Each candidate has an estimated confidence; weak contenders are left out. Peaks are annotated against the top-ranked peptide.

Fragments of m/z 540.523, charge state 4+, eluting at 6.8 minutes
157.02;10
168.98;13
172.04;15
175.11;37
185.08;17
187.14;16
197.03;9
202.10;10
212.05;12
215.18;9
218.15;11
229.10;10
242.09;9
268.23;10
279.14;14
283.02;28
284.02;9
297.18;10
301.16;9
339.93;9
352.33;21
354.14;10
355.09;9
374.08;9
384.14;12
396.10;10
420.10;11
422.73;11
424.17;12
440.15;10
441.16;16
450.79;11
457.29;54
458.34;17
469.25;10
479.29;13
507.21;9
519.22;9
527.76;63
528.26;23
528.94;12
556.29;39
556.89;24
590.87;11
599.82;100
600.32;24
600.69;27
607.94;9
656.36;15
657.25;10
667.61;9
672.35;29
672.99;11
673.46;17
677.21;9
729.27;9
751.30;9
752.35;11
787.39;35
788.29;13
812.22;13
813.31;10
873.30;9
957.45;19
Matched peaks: 175.11 [y1], 457.29 [y4], 672.35 [y6], 787.39 [y7], 957.45 [y9], 479.29 [y9 2+], 527.76 [y10 2+], 556.29 [y11 2+], 599.82 [y12 2+], 656.36 [y13 2+], 187.14 [b2], 301.16 [b3], 441.16 [b5-H2O], 729.27 [b8-H2O], 458.34 [y4 iso1], 788.29 [y7 iso1]
Assignment: EGNGTSNSTLSGPGLDSKPGKR
Assignment confidence: firm
Modifications: none
Share of listed intensity explained: 45%
Protein: Mediator of RNA polymerase II transcription subunit 1 (MED1, Q15648)
Protein positions: 974-995
Organism: Homo sapiens

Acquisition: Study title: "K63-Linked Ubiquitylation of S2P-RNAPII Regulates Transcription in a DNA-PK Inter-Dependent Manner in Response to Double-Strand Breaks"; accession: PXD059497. Species: Homo sapiens. Conditions of this sample: strain: U2OS; material: cell lysate immunoprecipitate; treatment: untreated control; antibody: control IgG; extract: immunoprecipitation, on-bead digestion. Protease for the digest: trypsin. Setup: Orbitrap Fusion Lumos, HCD. Fragment masses are of low resolution, good to about 0.5 m/z.